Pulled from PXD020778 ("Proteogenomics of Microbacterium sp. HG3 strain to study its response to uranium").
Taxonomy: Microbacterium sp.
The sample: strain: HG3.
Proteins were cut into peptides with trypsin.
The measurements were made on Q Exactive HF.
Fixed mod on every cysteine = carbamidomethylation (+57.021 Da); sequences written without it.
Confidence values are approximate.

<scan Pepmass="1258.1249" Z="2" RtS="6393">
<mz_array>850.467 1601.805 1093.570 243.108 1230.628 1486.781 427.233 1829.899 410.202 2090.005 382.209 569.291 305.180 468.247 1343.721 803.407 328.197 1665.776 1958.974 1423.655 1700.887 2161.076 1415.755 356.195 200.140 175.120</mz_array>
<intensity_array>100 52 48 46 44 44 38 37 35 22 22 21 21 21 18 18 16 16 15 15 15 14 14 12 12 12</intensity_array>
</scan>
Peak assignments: 305.180 -> y3; 468.247 -> y4; 569.291 -> y5; 850.467 -> y8; 1093.570 -> y10; 1230.628 -> y11; 1343.721 -> y12; 243.108 -> b3; 356.195 -> b4; 427.233 -> b5; 1665.776 -> b16; 410.202 -> b5-NH3; 328.197 -> a4
Peptide call: GANLAMEEVDAAIHGWPLATYGTK (probable)
Monoisotopic mass: 2514.2213 Da; Intensity explained: 60%; Bond coverage: 10 of 23; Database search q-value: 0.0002; Residues whose order the peaks leave open: G1-N3, M6-A12, G15-W16, P17-A19, G22-K24